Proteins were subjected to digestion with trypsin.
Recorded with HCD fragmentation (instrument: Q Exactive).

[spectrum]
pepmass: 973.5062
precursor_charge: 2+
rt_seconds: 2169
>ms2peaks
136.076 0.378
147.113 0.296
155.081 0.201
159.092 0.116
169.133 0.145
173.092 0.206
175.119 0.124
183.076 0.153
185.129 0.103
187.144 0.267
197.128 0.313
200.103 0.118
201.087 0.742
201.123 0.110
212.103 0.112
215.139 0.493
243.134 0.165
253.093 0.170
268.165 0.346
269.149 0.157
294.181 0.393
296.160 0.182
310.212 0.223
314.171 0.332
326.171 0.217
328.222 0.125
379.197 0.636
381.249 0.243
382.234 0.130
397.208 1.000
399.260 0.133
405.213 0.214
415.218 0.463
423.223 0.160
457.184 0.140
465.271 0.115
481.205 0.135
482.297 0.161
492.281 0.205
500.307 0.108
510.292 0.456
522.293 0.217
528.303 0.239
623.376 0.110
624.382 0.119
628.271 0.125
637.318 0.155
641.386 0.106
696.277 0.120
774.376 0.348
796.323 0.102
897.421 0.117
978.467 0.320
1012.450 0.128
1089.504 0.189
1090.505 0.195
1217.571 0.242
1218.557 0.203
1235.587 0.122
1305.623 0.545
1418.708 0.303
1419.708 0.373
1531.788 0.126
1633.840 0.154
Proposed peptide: EALTLLAQQGFHDVEFK
Confidence: confident
Molecular formula: C89H136N22O27; Calculated mass: 1944.9945 Da; Precursor mass error: +1.7 ppm; Bond coverage: 12 of 16; Observed mass: 1944.998 Da; Order not shown by the fragments: E1-A2, A7-Q9, G10-F11
Peak assignments: y1 (147.113), a2 (173.092), b2-18 (183.076), AL internal (185.129), LT-28 internal (187.144), LT-18 internal (197.128), AQ internal (200.103), b2 (201.087), LT internal (215.139), HD internal (253.093), y2 (294.181), b3-18 (296.160), LTL-18 internal (310.212), b3 (314.171), LTL internal (328.222), b4-18 (397.208), ALTL internal (399.260), y3-18 (405.213), b4 (415.218), y3 (423.223), GFHD internal (457.184), HDVE internal (481.205), a5 (500.307), b5-18 (510.292), y4 (522.293), b5 (528.303), b6-18 (623.376), y5 (637.318), b6 (641.386), y6 (774.376), y8 (978.467), y9-17 (1089.504), y9-17 13C (1090.505), y11 (1305.623), y12 (1418.708), y12 13C (1419.708), y13 (1531.788)